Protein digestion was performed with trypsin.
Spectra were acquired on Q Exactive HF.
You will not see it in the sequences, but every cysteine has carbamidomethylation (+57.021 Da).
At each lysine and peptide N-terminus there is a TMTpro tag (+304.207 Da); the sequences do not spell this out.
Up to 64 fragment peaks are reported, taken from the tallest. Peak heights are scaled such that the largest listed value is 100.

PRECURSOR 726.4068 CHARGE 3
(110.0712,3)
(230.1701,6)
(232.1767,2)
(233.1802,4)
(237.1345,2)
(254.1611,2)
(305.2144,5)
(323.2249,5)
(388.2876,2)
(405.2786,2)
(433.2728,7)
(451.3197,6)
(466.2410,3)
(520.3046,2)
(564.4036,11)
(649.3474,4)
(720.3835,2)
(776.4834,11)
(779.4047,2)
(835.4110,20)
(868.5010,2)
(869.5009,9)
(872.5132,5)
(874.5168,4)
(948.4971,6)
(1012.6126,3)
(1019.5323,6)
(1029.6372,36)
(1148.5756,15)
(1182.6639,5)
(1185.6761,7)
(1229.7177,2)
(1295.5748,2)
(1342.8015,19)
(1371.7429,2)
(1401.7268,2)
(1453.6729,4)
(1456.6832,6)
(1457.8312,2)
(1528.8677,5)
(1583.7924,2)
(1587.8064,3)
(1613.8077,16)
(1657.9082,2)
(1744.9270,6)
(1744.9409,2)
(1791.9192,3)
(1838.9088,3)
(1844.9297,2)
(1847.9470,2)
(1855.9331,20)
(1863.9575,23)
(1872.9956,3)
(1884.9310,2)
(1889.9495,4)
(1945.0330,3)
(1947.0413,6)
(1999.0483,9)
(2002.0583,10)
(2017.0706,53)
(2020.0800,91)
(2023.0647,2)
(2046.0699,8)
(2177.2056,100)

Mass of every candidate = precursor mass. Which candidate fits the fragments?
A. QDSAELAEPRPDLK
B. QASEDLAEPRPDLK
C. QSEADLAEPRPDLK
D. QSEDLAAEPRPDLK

QSEADLAEPRPDLK, labeled C.

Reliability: 99%
Assignments: 2177.21 -> precursor | 1029.64 -> y6 | 835.41 -> b5 | 1342.80 -> y9 | 1613.81 -> b12 | 1148.58 -> b8 | 776.48 -> y4 | 564.40 -> y2 | 433.27 -> b1 | 1019.53 -> b7 | 451.32 -> y1 | 948.50 -> b6 | 305.21 -> tag ion | 1528.87 -> y11 | 649.35 -> b3 | 466.24 -> int(PRPD) | 1012.61 -> y6-NH3 | 1744.94 -> y13 | 1401.73 -> b10 | 720.38 -> b4 | 520.30 -> b2 | 1229.72 -> y8 | 1457.83 -> y10 | 405.28 -> a1 | 1657.91 -> y12